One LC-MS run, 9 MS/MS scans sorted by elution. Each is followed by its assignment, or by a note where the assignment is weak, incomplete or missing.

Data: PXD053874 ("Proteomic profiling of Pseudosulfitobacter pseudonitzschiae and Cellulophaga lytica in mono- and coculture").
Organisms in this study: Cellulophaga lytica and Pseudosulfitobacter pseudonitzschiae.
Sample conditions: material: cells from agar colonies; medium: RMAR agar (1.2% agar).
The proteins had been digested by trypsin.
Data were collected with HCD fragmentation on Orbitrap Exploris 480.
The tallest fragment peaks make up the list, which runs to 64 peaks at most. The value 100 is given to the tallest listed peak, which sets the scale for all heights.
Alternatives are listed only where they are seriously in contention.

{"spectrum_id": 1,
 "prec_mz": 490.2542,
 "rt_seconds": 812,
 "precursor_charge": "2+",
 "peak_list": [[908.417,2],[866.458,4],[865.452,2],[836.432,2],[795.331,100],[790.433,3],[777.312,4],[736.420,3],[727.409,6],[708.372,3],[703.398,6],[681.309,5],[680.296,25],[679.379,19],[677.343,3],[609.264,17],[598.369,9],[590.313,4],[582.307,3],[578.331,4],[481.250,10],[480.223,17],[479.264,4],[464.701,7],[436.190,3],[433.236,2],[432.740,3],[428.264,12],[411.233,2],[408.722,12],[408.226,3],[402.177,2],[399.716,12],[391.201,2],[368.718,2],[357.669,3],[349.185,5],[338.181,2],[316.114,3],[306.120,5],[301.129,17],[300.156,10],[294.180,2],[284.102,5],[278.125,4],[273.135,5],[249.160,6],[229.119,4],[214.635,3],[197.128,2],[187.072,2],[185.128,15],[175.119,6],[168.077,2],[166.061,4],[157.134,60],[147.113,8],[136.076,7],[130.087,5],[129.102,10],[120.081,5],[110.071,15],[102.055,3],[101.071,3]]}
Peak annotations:
679.379 → y6
301.129 → b2
110.071 → imm H
408.722 → y7(2+)
399.716 → y7-H2O(2+)
481.250 → precursor-H2O(2+)
129.102 → y1-H2O
147.113 → y1
136.076 → imm Y
120.081 → imm F
273.135 → a2
130.087 → y1-NH3
479.264 → y4
578.331 → y5
408.226 → y3
402.177 → b3
338.181 → HTV internal
391.201 → y3-NH3
294.180 → y2
Matches: {"YHTVANFK": "99%"}
Bond coverage: 7 of 7
Organism: Cellulophaga lytica
Precursor neutral mass: 978.494 Da
Probably mixed in: AIDAEMSSR, 2+, precursor 490.23. Ions: y1 175.119, b2 185.128, b3 300.156, y3 349.185, y4 480.223, y5 609.264, y7 795.331, y8 908.417

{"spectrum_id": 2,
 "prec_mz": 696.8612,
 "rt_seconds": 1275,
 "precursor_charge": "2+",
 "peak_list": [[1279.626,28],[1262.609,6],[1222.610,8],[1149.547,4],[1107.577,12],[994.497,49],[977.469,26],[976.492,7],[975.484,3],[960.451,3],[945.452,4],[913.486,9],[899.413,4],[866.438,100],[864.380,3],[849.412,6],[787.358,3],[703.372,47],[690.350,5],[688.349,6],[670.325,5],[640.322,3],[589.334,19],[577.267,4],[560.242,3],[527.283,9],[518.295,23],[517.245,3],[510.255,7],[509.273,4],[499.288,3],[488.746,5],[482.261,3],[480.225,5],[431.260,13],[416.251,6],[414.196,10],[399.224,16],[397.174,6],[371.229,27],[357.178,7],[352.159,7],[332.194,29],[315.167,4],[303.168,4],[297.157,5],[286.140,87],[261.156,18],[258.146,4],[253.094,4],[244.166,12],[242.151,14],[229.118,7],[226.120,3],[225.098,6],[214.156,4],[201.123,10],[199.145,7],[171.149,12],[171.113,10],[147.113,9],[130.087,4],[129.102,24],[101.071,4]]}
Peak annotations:
866.438 → y8
286.140 → b3
994.497 → y9
703.372 → y7
332.194 → y3
1279.626 → y12
371.229 → a4
977.469 → y9-NH3
129.102 → y1-H2O
518.295 → y5
589.334 → y6
261.156 → y2
399.224 → b4
242.151 → LQ internal
431.260 → y4
1107.577 → y10
201.123 → DL-CO internal
171.113 → b2
414.196 → GDLQ internal
527.283 → b5
147.113 → y1
1222.610 → y11
510.255 → b5-NH3
229.118 → DL internal
976.492 → y9-H2O
357.178 → DLQ internal
688.349 → precursor-NH3(2+)
849.412 → y8-NH3
1262.609 → y12-NH3
690.350 → b6
488.746 → y9-H2O(2+)
130.087 → y1-NH3
214.156 → LQ-CO internal
315.167 → y3-NH3
101.071 → imm Q
509.273 → b5-H2O
258.146 → a3
787.358 → b7-NH3
640.322 → y12(2+)
499.288 → a5
Matches: {"IGDLQYNASVANK": "99%"}
Bond coverage: 12 of 12
Organism: Cellulophaga lytica
Precursor neutral mass: 1391.708 Da

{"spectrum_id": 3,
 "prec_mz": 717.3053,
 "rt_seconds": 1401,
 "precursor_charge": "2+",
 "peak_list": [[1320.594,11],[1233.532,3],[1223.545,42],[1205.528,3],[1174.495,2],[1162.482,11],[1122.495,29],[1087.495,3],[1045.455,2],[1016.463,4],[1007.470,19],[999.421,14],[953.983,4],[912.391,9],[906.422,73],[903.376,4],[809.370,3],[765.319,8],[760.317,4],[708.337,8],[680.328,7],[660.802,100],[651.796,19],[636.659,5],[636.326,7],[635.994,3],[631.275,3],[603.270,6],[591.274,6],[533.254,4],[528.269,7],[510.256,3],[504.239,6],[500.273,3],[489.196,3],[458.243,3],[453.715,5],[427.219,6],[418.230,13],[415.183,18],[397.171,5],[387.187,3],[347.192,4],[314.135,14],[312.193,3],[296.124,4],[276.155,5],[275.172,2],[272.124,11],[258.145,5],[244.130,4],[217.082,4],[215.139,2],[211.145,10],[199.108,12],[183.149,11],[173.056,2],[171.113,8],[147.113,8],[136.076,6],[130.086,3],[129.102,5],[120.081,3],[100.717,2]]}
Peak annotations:
999.421 → y9
1162.482 → y10
272.124 → b3
912.391 → y8
147.113 → y1
765.319 → y7
136.076 → imm Y
504.239 → y5
591.274 → y6
129.102 → y1-H2O
258.145 → y2-NH3
244.130 → a3
631.275 → y11(2+)
130.086 → y1-NH3
120.081 → imm F
173.056 → b2
275.172 → y2
Matches: {"DGVYSFC[+71.0371]SGGDQK": "90%"}
Organism: Cellulophaga lytica
Precursor neutral mass: 1432.596 Da
Probably mixed in: IPTDTPEFDAAEK, 2+, precursor 717.34. Ions: b2 211.145, y2 276.155, b3 312.193, y3 347.192, y4 418.230, b4 427.219, b5 528.269, y5 533.254, y6 680.328, y7 809.370, y8 906.422, y9 1007.470, b9 1016.463, b10 1087.495, y10 1122.495, y11 1223.545, y12 1320.594

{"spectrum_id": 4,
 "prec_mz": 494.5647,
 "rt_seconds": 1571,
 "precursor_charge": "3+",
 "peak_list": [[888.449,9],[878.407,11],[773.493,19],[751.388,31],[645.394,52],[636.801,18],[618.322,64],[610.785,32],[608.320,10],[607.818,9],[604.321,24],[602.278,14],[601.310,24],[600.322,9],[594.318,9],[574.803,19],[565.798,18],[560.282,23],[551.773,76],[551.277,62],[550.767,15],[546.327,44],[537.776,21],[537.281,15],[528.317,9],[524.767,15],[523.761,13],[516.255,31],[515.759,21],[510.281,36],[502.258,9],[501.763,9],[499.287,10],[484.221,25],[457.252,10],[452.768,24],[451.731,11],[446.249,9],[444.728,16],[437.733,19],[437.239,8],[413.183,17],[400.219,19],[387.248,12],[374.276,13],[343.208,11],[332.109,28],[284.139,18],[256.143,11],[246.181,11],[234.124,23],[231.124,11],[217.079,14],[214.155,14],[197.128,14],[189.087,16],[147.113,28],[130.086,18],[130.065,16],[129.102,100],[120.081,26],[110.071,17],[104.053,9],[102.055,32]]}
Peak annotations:
610.785 → y10(2+)
751.388 → y6
120.081 → imm F
604.321 → y5
234.124 → a2
110.071 → imm H
444.728 → y7(2+)
602.278 → y10-NH3(2+)
523.761 → y9(2+)
343.208 → y3
457.252 → y4
888.449 → y7
Matches: {"NFC[+71.0371]GTHFFNPAR": "90%"}
Organism: Cellulophaga lytica
Precursor neutral mass: 1480.672 Da

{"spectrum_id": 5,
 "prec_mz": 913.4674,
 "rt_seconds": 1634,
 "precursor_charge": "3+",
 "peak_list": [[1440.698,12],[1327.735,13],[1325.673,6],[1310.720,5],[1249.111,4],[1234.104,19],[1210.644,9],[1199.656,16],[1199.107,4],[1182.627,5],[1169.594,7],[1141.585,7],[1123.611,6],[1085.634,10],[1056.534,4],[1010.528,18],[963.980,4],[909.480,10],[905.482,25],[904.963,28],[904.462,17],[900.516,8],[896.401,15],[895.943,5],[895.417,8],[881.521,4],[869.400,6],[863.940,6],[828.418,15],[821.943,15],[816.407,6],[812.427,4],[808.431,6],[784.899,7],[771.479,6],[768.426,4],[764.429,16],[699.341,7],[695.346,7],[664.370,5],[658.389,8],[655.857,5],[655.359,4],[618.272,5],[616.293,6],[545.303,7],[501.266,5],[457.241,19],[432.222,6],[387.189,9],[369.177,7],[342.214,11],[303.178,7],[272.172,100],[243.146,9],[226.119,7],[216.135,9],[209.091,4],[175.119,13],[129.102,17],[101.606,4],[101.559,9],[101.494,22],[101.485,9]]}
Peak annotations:
272.172 → y2
1234.104 → b25(2+)
457.241 → b4
175.119 → y1
342.214 → b3
243.146 → b2
1141.585 → y23(2+)
226.119 → b2-NH3
699.341 → y7
1182.627 → b11
768.426 → b7
812.427 → y8
963.980 → b19(2+)
Matches: {"NKVDPTIISVDSAGTAGYHIGSAPDPR": "90%"}
Bond coverage: 9 of 26
Organism: Cellulophaga lytica
Precursor neutral mass: 2737.380 Da
Probably mixed in: VASKDDSLTTLNTAFSR, 2+, precursor 913.47. Ions: b5 501.266, b6 616.293, y6 695.346, y7 808.431, b8 816.407, y8 909.480, y9 1010.528, y10 1123.611, y11 1210.644, y12 1325.673, y13 1440.698

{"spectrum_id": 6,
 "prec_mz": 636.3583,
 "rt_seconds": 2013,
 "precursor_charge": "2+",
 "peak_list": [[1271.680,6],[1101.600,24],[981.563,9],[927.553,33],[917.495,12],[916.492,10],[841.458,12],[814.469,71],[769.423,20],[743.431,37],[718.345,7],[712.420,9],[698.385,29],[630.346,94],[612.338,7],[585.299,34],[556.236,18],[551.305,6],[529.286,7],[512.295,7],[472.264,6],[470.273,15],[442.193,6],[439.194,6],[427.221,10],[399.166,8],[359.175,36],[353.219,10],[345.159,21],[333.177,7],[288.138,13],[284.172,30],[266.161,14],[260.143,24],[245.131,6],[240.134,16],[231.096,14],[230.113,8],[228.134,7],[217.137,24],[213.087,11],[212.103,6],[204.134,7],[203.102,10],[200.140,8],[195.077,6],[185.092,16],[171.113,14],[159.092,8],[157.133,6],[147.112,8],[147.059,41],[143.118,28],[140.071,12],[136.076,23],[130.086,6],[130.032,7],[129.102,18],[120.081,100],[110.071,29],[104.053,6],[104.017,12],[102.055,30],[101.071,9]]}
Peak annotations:
630.346 → y6
814.469 → y8
743.431 → y7
359.175 → C[+71.0371]LA internal
927.553 → y9
102.055 → imm E
143.118 → a2
1101.600 → y10
345.159 → b3
129.102 → y1-H2O
171.113 → b2
427.221 → PSLE internal
147.112 → y1
612.338 → y6-H2O
204.134 → y2
529.286 → b5
333.177 → y3
551.305 → y10(2+)
130.086 → y1-NH3
Matches: {"AVC[+71.0371]LALPSLEGK": "90%"}
Organism: Cellulophaga lytica
Precursor neutral mass: 1270.702 Da
Probably mixed in: QTTENPWDKYETEFALDSVHK, 4+, precursor 635.30. Ions: b2 230.113, y2 284.172, y4 470.273, y5 585.299, y6 698.385, y7 769.423, y8 916.492

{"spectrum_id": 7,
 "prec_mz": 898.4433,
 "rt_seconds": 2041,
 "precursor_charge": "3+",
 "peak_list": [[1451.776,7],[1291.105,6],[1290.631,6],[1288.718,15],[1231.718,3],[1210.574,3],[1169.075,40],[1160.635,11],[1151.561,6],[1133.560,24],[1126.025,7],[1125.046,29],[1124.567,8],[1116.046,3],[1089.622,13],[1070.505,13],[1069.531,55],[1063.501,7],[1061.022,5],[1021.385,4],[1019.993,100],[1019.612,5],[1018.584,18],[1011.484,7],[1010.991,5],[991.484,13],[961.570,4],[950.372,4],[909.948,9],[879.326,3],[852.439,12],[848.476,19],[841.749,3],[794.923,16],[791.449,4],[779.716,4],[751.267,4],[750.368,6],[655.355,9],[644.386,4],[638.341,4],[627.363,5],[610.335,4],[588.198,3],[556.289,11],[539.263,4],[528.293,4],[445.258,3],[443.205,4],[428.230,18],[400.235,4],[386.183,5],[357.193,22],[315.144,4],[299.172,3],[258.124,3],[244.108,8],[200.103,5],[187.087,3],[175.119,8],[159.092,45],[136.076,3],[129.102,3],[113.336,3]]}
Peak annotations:
1019.993 → y19(2+)
1069.531 → y20(2+)
159.092 → imm W
1169.075 → y22(2+)
1125.046 → y21-NH3(2+)
1133.560 → y21(2+)
357.193 → b3
848.476 → y7
1018.584 → y9
428.230 → b4
794.923 → y15(2+)
1288.718 → y13
1089.622 → y10
991.484 → y18(2+)
852.439 → y16(2+)
556.289 → b5
655.355 → b6
909.948 → y17(2+)
244.108 → GW internal
175.119 → y1
1124.567 → y21-H2O(2+)
1451.776 → y14
1011.484 → y19-NH3(2+)
1290.631 → y24(2+)
200.103 → AQ internal
386.183 → WAQ internal
1010.991 → y19-H2O(2+)
1061.022 → y20-NH3(2+)
627.363 → y5-NH3
400.235 → y3-NH3
315.144 → GWA internal
539.263 → b5-NH3
779.716 → y22(3+)
961.570 → y8
443.205 → GWAQ internal
791.449 → y6
644.386 → y5
638.341 → b6-NH3
528.293 → a5
299.172 → AQV internal
841.749 → y23(3+)
258.124 → WA internal
136.076 → imm Y
Matches: {"LGWAQVGYDDHYGAAAGLGFNLNKR": "90%"}
Bond coverage: 19 of 24
Organism: Cellulophaga lytica
Precursor neutral mass: 2692.308 Da

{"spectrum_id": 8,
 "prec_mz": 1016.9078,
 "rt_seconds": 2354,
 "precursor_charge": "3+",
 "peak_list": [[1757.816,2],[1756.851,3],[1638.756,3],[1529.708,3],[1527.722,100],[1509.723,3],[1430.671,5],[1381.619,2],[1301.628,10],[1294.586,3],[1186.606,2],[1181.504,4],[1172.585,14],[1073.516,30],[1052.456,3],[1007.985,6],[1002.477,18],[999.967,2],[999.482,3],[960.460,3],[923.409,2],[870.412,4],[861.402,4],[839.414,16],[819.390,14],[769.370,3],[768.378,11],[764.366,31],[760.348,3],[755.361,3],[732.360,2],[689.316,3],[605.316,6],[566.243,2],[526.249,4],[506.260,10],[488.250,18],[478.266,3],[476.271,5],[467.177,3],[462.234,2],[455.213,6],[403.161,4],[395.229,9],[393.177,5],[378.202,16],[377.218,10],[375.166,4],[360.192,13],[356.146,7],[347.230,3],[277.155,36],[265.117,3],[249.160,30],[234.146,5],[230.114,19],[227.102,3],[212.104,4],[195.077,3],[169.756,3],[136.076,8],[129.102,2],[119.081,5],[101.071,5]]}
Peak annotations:
101.071 → imm Q
526.249 → b5-NH3
1186.606 → y12
129.102 → y1-H2O
Matches: {"IAQTEINKLAELPSLIKGNVIGQDDAVAK": "60%"}
Precursor neutral mass: 3047.702 Da
Probably mixed in: LYTQPEEVAYAYEELSK, 2+, precursor 1016.99. Ions: y2 234.146, b2 277.155, y3 347.230, b3 378.202, y4 476.271, b4 506.260, y5 605.316, b6 732.360, y6 768.378, y7 839.414, b7 861.402, y8 1002.477, y9 1073.516, y10 1172.585, y11 1301.628, y12 1430.671, y13 1527.722

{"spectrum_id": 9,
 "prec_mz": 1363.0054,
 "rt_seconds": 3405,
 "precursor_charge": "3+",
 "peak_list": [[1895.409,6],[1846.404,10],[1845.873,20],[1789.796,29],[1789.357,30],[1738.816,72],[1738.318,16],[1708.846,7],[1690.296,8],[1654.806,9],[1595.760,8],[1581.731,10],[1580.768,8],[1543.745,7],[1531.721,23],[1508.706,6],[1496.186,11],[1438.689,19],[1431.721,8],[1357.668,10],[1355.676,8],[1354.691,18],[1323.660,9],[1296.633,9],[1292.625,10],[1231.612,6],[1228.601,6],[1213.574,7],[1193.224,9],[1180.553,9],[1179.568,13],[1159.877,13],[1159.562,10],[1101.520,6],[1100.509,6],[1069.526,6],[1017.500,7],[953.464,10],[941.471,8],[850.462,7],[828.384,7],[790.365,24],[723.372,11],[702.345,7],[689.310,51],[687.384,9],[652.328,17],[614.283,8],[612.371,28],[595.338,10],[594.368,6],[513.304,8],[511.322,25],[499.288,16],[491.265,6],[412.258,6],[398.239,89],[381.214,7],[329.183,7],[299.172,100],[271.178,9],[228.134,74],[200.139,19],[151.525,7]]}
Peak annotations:
299.172 → b3
398.239 → b4
228.134 → b2
612.371 → b6
511.322 → b5
200.139 → a2
652.328 → y6
1738.318 → y31(2+)
1179.568 → y21(2+)
723.372 → y7
953.464 → y9
595.338 → b6-NH3
271.178 → a3
1580.768 → y28(2+)
381.214 → b4-NH3
594.368 → b6-H2O
1101.520 → y10 isotope
1100.509 → y10
1228.601 → y11
Matches: {"NLAVITPAFVADC[+71.0371]LETLEEIAMEGKEQFTEAGGVEYK": "90%"}
Organism: Cellulophaga lytica
Precursor neutral mass: 4085.994 Da